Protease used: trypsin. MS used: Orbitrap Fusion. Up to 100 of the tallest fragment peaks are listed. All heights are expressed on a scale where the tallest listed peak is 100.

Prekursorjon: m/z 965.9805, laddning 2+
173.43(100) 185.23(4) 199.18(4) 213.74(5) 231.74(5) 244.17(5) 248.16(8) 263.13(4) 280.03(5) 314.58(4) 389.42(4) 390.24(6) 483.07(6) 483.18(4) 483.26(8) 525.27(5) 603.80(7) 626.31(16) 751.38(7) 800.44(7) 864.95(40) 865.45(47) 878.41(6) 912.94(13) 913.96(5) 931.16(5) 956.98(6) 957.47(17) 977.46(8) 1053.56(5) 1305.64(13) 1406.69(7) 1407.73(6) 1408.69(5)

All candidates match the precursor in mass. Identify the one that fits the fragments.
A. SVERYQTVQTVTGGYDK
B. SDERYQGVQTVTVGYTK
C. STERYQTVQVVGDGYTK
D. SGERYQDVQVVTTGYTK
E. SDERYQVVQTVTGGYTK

The answer is E. b and y ions that find a matching peak: 0 for A, 3 for B, 1 for C, 2 for D and 11 for E.

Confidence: 99%
Annotation: 248.16 = y2+ | 525.27 = y5+ | 603.80 = b10++ | 626.31 = y6+ | 800.44 = y14++ | 864.95 = y15++ | 865.45 = y15++ 13C | 878.41 = b7+ | 913.96 = y16-NH3++ | 956.98 = precursor-H2O++ | 957.47 = precursor-NH3++ | 977.46 = b8+ | 1053.56 = y10+ | 1305.64 = b11+ | 1406.69 = b12+